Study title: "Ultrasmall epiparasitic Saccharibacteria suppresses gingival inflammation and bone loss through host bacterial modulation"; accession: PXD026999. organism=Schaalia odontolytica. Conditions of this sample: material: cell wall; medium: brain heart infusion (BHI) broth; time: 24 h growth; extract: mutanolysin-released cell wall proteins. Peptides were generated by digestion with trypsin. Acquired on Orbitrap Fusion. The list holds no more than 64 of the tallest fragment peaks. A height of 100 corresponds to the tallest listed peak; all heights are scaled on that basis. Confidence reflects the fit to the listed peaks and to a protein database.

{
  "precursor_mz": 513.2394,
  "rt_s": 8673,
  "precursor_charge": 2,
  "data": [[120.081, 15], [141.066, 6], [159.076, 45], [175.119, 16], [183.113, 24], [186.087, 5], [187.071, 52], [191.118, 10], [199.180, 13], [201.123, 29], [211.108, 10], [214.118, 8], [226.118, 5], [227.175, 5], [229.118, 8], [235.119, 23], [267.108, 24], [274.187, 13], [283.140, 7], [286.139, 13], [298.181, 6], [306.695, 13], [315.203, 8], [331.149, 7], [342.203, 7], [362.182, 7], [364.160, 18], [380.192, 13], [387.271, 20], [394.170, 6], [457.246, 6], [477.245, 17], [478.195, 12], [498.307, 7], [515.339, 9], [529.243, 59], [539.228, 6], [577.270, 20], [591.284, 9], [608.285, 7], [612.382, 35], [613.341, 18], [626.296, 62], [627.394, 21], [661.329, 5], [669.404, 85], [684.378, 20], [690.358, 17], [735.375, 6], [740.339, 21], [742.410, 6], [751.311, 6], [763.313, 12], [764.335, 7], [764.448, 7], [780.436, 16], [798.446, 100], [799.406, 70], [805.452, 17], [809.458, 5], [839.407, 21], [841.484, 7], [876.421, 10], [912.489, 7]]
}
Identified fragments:
| m/z | ion |
|---|---|
| 159.076 | a2 |
| 187.071 | b2 |
| 286.139 | b3 |
| 362.182 | int HEI-H2O |
| 364.160 | int PHE |
| 380.192 | int HEI |
| 477.245 | int PHEI |
| 529.243 | y4 |
| 608.285 | y5-H2O |
| 626.296 | y5 |
| 740.339 | y6 |
| 839.407 | y7 |
| 876.421 | b8 |
Peptide candidates:
  DAVNPHEIM 99%
PTMs: none
Monoisotopic mass: 1024.4648 Da
Mass error: -0.5 ppm
Matched intensity: 29%
Cleavages seen: 5 of 8
Protein match: Signal recognition particle protein (ffh, A0A857AB05)
Organism: Schaalia odontolytica
Neutral mass: 1024.464 Da
Residues whose order the peaks leave open: D1-A2, H6-I8